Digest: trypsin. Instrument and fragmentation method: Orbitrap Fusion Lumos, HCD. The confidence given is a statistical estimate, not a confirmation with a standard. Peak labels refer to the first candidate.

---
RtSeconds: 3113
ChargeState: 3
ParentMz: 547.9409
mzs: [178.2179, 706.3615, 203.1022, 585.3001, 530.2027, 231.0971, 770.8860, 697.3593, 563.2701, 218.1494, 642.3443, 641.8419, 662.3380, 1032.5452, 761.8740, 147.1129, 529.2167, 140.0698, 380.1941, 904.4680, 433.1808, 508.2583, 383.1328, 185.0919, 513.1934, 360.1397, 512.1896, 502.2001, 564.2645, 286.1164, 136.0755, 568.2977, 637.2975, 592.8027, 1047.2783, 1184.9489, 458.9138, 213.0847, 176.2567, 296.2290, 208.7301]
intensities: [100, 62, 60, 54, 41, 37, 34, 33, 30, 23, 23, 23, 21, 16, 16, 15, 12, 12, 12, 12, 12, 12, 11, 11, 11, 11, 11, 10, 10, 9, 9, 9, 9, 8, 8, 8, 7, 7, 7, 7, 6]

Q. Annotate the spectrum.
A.
147.1129,y(1)
218.1494,y(2)
563.2701,y(5)
662.3380,y(6)
904.4680,y(7)
1032.5452,y(8)
585.3001,y(9) 2+
641.8419,y(10) 2+
706.3615,y(11) 2+
770.8860,y(12) 2+
231.0971,b(2)
360.1397,b(3)
508.2583,y(8)-NH3 2+
697.3593,y(11)-H2O 2+
761.8740,y(12)-H2O 2+
213.0847,b(2)-H2O
203.1022,a(2)
380.1941,int. ELH
642.3443,y(10) 2+ isotope

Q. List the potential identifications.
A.
  TEELHQK(gg)VSEEAK, probability 99%

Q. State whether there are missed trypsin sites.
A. Zero missed sites.

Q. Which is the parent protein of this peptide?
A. E3 ubiquitin-protein ligase RNF213 (RNF213, Q63HN8), residues 3243 to 3255.